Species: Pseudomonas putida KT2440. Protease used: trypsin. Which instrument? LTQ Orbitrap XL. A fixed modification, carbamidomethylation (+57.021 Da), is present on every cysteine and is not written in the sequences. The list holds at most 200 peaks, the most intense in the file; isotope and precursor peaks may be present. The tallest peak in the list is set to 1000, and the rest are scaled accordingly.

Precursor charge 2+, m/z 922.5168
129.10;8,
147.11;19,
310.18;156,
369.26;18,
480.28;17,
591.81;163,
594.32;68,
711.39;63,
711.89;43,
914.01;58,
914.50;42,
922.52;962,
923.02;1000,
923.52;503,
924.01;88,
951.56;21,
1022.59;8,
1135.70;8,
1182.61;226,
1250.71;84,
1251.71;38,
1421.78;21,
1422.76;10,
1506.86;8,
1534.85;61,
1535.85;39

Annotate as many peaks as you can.
m/z 129.10: y1-H2O
m/z 147.11: y1
m/z 310.18: y2
m/z 369.26: b3
m/z 480.28: y4
m/z 594.32: y5
m/z 711.39: b14²⁺
m/z 711.89: b14²⁺ 13C
m/z 914.01: prec-NH3²⁺
m/z 914.50: prec-NH3²⁺ 13C
m/z 922.52: prec²⁺
m/z 923.02: prec²⁺ 13C
m/z 923.52: prec²⁺ 13C2
m/z 951.56: b9
m/z 1022.59: b10
m/z 1135.70: b11
m/z 1250.71: b12
m/z 1251.71: b12 13C
m/z 1421.78: b14
m/z 1506.86: a15
m/z 1534.85: b15
m/z 1535.85: b15 13C

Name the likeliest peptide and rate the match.
* RVLPSEGIVALDNGIYK (very strong)

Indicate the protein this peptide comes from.
Acetolactate synthase (PP_1157, Q877U6), residues 368 to 384.

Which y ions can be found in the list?
y1, y2, y4 and y5.

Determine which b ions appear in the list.
b3, b9, b10, b11, b12, b14 and b15.